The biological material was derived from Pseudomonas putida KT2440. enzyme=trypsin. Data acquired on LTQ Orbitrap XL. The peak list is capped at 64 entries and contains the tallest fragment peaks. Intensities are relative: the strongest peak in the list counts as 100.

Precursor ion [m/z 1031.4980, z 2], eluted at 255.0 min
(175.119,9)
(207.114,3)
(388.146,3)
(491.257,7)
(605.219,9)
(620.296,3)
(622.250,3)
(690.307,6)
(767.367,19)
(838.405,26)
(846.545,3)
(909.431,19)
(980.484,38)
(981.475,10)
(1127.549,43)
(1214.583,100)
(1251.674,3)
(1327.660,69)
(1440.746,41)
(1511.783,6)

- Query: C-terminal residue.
  Arginine (R).

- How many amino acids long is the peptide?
  20 amino acid residues.

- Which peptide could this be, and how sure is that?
  * AYSDNALLSFAAAFEATGSR | 99%

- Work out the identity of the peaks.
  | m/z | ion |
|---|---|
| 175.12 | y1 |
| 491.26 | y5 |
| 620.30 | y6 |
| 767.37 | y7 |
| 838.41 | y8 |
| 909.43 | y9 |
| 980.48 | y10 |
| 1127.55 | y11 |
| 1214.58 | y12 |
| 1327.66 | y13 |
| 1440.75 | y14 |
| 1511.78 | y15 |
| 622.25 | b6 |
| 605.22 | b6-NH3 |
| 207.11 | a2 |
| 388.15 | internal-SDNA |